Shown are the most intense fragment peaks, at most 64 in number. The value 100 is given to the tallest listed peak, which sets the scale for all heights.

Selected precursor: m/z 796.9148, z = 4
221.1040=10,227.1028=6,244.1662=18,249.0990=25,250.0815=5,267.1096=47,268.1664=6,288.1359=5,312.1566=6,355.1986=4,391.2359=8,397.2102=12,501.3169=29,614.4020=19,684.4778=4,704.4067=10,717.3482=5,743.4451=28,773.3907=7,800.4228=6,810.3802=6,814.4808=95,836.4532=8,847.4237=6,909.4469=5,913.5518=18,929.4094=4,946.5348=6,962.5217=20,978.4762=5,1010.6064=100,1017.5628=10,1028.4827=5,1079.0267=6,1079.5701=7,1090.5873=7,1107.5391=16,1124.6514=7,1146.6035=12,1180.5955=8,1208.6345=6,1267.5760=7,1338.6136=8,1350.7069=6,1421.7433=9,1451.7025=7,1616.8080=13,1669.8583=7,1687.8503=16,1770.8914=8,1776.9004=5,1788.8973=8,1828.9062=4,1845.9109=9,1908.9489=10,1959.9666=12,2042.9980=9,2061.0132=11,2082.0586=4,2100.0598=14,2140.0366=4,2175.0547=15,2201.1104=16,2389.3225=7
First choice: EHPAIDFVSLVHAEAATGNTNPVAEIGAVVR (secure, 99%)
Modified residues: none
Elemental formula: C140H222N40O45
Theoretical neutral mass: 3183.6313 Da
Mass error: -0.4 ppm
Matched intensity: 63%
Cleavages seen: 17 of 30
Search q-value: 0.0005
Source protein: Soluble hydrogenase 42 kDa subunit (SRIMR7_19485, A0ABY3Z7C0)
Position in protein: 114-144
Protein's organism: Streptomyces rimosus
Neutral mass: 3183.630 Da
Order not fixed by the main ion series: E1-H2, P3-F7, S9-V11, H12-E14, G27-R31
Peak assignments:
221.1040=10 unassigned,227.1028=6 unassigned,244.1662=18 unassigned,249.0990=25 b2-H2O,250.0815=5 unassigned,267.1096=47 b2,268.1664=6 int. PVA,288.1359=5 unassigned,312.1566=6 unassigned,355.1986=4 unassigned,391.2359=8 unassigned,397.2102=12 int. PAID,501.3169=29 y5,614.4020=19 y6,684.4778=4 unassigned,704.4067=10 unassigned,717.3482=5 unassigned,743.4451=28 y7,773.3907=7 b14^2,800.4228=6 unassigned,810.3802=6 b7,814.4808=95 y8,836.4532=8 unassigned,847.4237=6 unassigned,909.4469=5 b8,913.5518=18 y9,929.4094=4 unassigned,946.5348=6 unassigned,962.5217=20 unassigned,978.4762=5 b9-H2O,1010.6064=100 y10,1017.5628=10 unassigned,1028.4827=5 unassigned,1079.0267=6 b21-H2O^2,1079.5701=7 unassigned,1090.5873=7 unassigned,1107.5391=16 unassigned,1124.6514=7 y11,1146.6035=12 unassigned,1180.5955=8 unassigned,1208.6345=6 b11,1267.5760=7 unassigned,1338.6136=8 unassigned,1350.7069=6 unassigned,1421.7433=9 unassigned,1451.7025=7 unassigned,1616.8080=13 b15,1669.8583=7 unassigned,1687.8503=16 b16,1770.8914=8 b17-H2O,1776.9004=5 unassigned,1788.8973=8 b17,1828.9062=4 unassigned,1845.9109=9 b18,1908.9489=10 unassigned,1959.9666=12 b19,2042.9980=9 b20-H2O,2061.0132=11 b20,2082.0586=4 unassigned,2100.0598=14 unassigned,2140.0366=4 unassigned,2175.0547=15 b21,2201.1104=16 unassigned,2389.3225=7 unassigned

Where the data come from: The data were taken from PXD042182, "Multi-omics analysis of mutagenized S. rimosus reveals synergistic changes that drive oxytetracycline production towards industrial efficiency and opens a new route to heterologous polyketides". The sample derives from Streptomyces rimosus subsp. rimosus. Sample conditions: material: cells. Protein digestion was performed with trypsin. Spectrometer: Q Exactive HF. Where isotope peaks gave a fragment's charge, it was converted to its singly charged m/z.